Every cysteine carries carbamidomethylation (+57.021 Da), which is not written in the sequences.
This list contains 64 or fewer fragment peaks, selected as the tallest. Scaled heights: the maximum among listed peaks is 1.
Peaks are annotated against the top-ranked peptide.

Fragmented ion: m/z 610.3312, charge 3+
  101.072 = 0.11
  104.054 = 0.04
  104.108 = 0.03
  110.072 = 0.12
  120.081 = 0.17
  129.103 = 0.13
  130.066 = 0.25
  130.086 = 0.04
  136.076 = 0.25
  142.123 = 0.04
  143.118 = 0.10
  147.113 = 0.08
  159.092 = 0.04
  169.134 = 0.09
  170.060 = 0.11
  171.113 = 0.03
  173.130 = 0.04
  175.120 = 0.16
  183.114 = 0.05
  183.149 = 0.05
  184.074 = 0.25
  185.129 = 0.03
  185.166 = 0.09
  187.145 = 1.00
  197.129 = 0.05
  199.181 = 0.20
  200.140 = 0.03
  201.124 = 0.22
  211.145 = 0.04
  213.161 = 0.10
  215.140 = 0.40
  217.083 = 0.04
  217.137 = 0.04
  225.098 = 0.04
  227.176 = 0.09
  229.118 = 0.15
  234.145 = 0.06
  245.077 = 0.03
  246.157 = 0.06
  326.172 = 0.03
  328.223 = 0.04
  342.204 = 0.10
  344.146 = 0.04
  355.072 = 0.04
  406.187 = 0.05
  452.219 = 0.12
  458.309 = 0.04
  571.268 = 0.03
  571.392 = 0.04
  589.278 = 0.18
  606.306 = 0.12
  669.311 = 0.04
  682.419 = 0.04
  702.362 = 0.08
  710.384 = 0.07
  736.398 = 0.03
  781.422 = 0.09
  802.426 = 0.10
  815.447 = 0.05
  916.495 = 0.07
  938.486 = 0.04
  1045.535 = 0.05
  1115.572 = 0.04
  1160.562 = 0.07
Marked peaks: 147.11 y1, 234.15 y2, 452.22 y4, 589.28 y5, 702.36 y6, 815.45 y7, 916.50 y8, 1045.54 y9, 1160.56 y10, 215.14 b2, 328.22 b3, 129.10 y1-H2O, 130.09 y1-NH3, 571.27 y5-H2O, 197.13 b2-H2O, 187.15 a2, 342.20 internal-ILD, 344.15 internal-DLD, 104.05 imm(M), 110.07 imm(H)
Proposed peptide: TLILDLDETLIHSMSK, high
Molecular formula: C80H137N19O27S
Precursor mass error: +3.6 ppm
Intensity explained: 43%
Backbone bonds with an ion: 11 of 15
Protein: NIF domain-containing protein (NCU08948, V5IMU7)
Residues: 341-356
Taxon: Neurospora crassa
Residues the ladder does not order: T1-L2, L4-L6, S13-M14

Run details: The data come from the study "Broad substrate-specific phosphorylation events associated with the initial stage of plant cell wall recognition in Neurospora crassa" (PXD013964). The sample was taken from Neurospora crassa. Experimental condition: strain: FGSC 2489; genotype: wild type; medium: Vogel's salts, pre-grown on 2% sucrose; treatment: D-xylose; dose: 2 mM; time: 2 minute. Digestion: trypsin. Tandem mass spectra were obtained on Q Exactive.